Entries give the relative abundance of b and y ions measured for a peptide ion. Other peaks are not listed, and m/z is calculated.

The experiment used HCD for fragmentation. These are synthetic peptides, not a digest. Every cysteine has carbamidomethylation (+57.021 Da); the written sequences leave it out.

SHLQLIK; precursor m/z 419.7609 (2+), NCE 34
147.11 (rel. int. 690) <y1>
225.10 (rel. int. 999) <b2>
233.62 (rel. int. 26) <b4(2+)>
260.20 (rel. int. 223) <y2>
338.18 (rel. int. 526) <b3>
373.28 (rel. int. 121) <y3>
376.24 (rel. int. 231) <y6(2+)>
466.24 (rel. int. 767) <b4>
501.34 (rel. int. 65) <y4>
579.32 (rel. int. 380) <b5>
614.42 (rel. int. 341) <y5>
692.41 (rel. int. 20) <b6>

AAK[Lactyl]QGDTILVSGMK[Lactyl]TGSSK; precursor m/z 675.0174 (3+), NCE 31
147.11 (rel. int. 293) <y1>
161.09 (rel. int. 26) <y3(2+)>
234.14 (rel. int. 144) <y2>
321.18 (rel. int. 149) <y3>
322.16 (rel. int. 13) <b6(2+)>
340.18 (rel. int. 36) <y6(2+)>
343.20 (rel. int. 287) <b3>
372.68 (rel. int. 79) <b7(2+)>
378.20 (rel. int. 223) <y4>
405.70 (rel. int. 90) <y7(2+)>
429.22 (rel. int. 224) <b8(2+)>
434.22 (rel. int. 58) <y8(2+)>
471.26 (rel. int. 191) <b4>
477.73 (rel. int. 84) <y9(2+)>
479.25 (rel. int. 406) <y5>
485.76 (rel. int. 38) <b9(2+)>
527.27 (rel. int. 86) <y10(2+)>
528.28 (rel. int. 173) <b5>
535.30 (rel. int. 34) <b10(2+)>
578.81 (rel. int. 35) <b11(2+)>
583.81 (rel. int. 13) <y11(2+)>
643.30 (rel. int. 250) <b6>
679.36 (rel. int. 270) <y6>
690.87 (rel. int. 3) <y13(2+)>
744.35 (rel. int. 427) <b7>
810.40 (rel. int. 193) <y7>
823.43 (rel. int. 113) <b15(2+)>
857.44 (rel. int. 410) <b8>
867.42 (rel. int. 523) <y8>
954.46 (rel. int. 999) <y9>
970.52 (rel. int. 220) <b9>
1053.52 (rel. int. 422) <y10>
1069.59 (rel. int. 29) <b10>
1166.61 (rel. int. 120) <y11>
1380.74 (rel. int. 18) <y13>
1495.77 (rel. int. 3) <y14>

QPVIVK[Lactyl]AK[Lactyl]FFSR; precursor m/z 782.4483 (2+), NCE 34
175.12 (rel. int. 160) <y1>
226.12 (rel. int. 44) <b2>
262.15 (rel. int. 94) <y2>
325.19 (rel. int. 106) <b3>
409.22 (rel. int. 104) <y3>
438.27 (rel. int. 12) <b4>
514.28 (rel. int. 27) <y7(2+)>
537.34 (rel. int. 14) <b5>
556.29 (rel. int. 192) <y4>
563.82 (rel. int. 19) <y8(2+)>
718.42 (rel. int. 14) <y11(2+)>
756.40 (rel. int. 249) <y5>
808.49 (rel. int. 9) <b7>
827.44 (rel. int. 624) <y6>
1027.56 (rel. int. 999) <y7>
1126.63 (rel. int. 873) <y8>
1239.71 (rel. int. 382) <y9>
1338.78 (rel. int. 436) <y10>
1389.78 (rel. int. 10) <b11>
1435.83 (rel. int. 19) <y11>

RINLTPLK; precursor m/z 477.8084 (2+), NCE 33
147.11 (rel. int. 835) <y1>
249.16 (rel. int. 387) <b4(2+)>
260.20 (rel. int. 212) <y2>
286.19 (rel. int. 20) <y5(2+)>
299.69 (rel. int. 139) <b5(2+)>
348.21 (rel. int. 21) <b6(2+)>
357.25 (rel. int. 385) <y3>
384.24 (rel. int. 122) <b3>
458.30 (rel. int. 36) <y4>
497.32 (rel. int. 326) <b4>
571.38 (rel. int. 41) <y5>
598.37 (rel. int. 999) <b5>
695.42 (rel. int. 28) <b6>
808.50 (rel. int. 489) <b7>

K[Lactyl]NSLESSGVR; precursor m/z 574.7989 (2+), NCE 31
175.12 (rel. int. 583) <y1>
274.19 (rel. int. 26) <y2>
315.17 (rel. int. 907) <b2>
331.21 (rel. int. 228) <y3>
374.20 (rel. int. 4) <y7(2+)>
402.20 (rel. int. 205) <b3>
505.27 (rel. int. 511) <y5>
515.28 (rel. int. 59) <b4>
634.32 (rel. int. 430) <y6>
644.32 (rel. int. 28) <b5>
731.36 (rel. int. 4) <b6>
747.40 (rel. int. 298) <y7>
818.39 (rel. int. 25) <b7>
834.43 (rel. int. 999) <y8>
948.47 (rel. int. 397) <y9>

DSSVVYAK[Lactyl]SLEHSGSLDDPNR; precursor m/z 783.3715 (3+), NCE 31
175.12 (rel. int. 396) <y1>
203.07 (rel. int. 77) <b2>
290.10 (rel. int. 162) <b3>
365.18 (rel. int. 42) <y6(2+)>
386.21 (rel. int. 999) <y3>
389.17 (rel. int. 219) <b4>
488.24 (rel. int. 160) <b5>
501.24 (rel. int. 138) <y4>
505.25 (rel. int. 66) <b9(2+)>
549.25 (rel. int. 62) <y10(2+)>
613.77 (rel. int. 17) <y11(2+)>
616.27 (rel. int. 72) <y5>
626.31 (rel. int. 57) <b11(2+)>
651.30 (rel. int. 98) <b6>
713.83 (rel. int. 166) <y13(2+)>
722.34 (rel. int. 78) <b7>
729.35 (rel. int. 8) <y6>
813.89 (rel. int. 373) <y14(2+)>
816.38 (rel. int. 76) <y7>
849.41 (rel. int. 460) <y15(2+)>
873.41 (rel. int. 63) <y8>
922.45 (rel. int. 25) <b8>
924.44 (rel. int. 8) <b17(2+)>
930.94 (rel. int. 395) <y16(2+)>
960.44 (rel. int. 110) <y9>
980.47 (rel. int. 249) <y17(2+)>
1009.48 (rel. int. 108) <b9>
1073.52 (rel. int. 45) <y19(2+)>
1087.50 (rel. int. 35) <b20(2+)>
1097.50 (rel. int. 219) <y10>
1122.57 (rel. int. 48) <b10>
1226.54 (rel. int. 46) <y11>
1426.66 (rel. int. 90) <y13>
1626.77 (rel. int. 18) <y14>
1697.81 (rel. int. 13) <y15>